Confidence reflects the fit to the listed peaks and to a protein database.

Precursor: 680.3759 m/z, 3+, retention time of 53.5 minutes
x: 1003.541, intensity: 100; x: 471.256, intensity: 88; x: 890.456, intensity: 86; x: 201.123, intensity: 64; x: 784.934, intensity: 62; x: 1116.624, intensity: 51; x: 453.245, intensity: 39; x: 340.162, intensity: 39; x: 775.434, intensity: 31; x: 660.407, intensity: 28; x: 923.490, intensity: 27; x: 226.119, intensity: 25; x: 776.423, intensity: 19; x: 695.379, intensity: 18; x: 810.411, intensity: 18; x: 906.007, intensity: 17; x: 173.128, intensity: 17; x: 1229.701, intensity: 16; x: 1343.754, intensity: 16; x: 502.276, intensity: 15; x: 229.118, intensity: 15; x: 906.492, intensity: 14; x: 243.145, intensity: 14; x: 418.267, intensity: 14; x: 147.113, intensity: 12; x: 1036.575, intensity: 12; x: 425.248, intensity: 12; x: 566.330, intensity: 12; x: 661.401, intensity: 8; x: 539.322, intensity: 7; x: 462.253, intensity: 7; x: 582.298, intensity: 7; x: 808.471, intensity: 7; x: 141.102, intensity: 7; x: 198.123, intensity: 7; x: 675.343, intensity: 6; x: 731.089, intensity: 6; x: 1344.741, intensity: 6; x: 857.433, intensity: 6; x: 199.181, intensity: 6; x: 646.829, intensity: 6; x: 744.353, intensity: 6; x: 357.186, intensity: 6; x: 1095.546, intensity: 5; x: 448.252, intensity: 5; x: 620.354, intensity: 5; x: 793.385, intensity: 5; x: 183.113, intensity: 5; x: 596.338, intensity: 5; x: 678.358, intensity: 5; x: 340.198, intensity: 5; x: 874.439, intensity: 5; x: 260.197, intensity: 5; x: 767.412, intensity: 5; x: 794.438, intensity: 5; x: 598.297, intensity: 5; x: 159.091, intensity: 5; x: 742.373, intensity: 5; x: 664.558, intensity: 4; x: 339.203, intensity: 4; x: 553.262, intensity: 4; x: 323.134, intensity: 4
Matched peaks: 147.113 y1; 198.123 internal PQ-CO; 201.123 a2; 226.119 internal PQ; 229.118 b2; 260.197 y2; 340.162 internal PQN; 340.198 internal K[GG]P; 418.267 y4; 453.245 b3-H2O; 462.253 b7²⁺; 471.256 b3; 502.276 y8²⁺; 566.330 b9-H2O²⁺; 582.298 internal K[GG]PQN; 660.407 y5; 678.358 b5-H2O; 775.434 y6; 776.423 y13-NH3²⁺; 784.934 y13²⁺; 793.385 b6-NH3; 810.411 b6; 890.456 y7; 906.007 y14²⁺; 923.490 b7; 1003.541 y8; 1036.575 b8; 1116.624 y9; 1229.701 y10; 1343.754 y11
Best hit: DLK[GG]PQNLLIDDK[GG]GTIK
Chance of being right: 90%
Modified residues: a diglycine remnant of ubiquitin on K3 and a diglycine remnant of ubiquitin on K12
Calculated monoisotopic mass: 2038.1059 Da
Precursor error: +0.0 ppm
Share of listed intensity explained: 79%
Cleavages seen: 12 of 15

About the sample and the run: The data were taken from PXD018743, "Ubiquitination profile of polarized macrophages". Source species: Mus musculus. Sample details: material: macrophages; treatment: interleukin-4; extract: K-ε-GG ubiquitin remnant peptide enrichment. Protease: trypsin. Instrument: Q Exactive (fragmentation by HCD).